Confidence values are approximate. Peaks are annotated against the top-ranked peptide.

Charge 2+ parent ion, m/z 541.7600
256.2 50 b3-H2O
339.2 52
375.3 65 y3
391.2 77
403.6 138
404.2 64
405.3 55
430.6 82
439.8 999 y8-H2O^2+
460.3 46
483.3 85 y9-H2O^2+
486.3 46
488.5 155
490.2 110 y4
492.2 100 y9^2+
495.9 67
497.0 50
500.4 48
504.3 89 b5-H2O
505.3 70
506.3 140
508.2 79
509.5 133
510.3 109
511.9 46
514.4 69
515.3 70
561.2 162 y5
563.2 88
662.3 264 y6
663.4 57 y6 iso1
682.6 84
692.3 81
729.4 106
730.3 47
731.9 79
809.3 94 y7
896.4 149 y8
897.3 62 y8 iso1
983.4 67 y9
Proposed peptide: VSSFTADAER
Conf.: 0.99
Monoisotopic mass: 1081.5040 Da
Precursor mass error: +1.3 ppm
Cleavages seen: 7 of 9
Protein: Apolipoprotein lipid transfer particle (Apoltp, Q7KTG2)
Position in protein: 3544-3553
Protein's organism: Drosophila melanogaster

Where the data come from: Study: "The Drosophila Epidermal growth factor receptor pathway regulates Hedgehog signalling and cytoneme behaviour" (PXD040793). The sample analysed here came from Drosophila melanogaster. Conditions of this sample: material: whole larvae; genotype: act-Gal4, Gal80ts > UAS-Ihog-RFP; treatment: RFP-Trap pull-down of Ihog-RFP; time: 18 h transgene expression; extract: RFP-Trap immunoprecipitate. The sample was digested using trypsin. For these measurements the instrument was LTQ Orbitrap Velos and fragmentation was done by CID. Fragment tolerance: 0.5 m/z.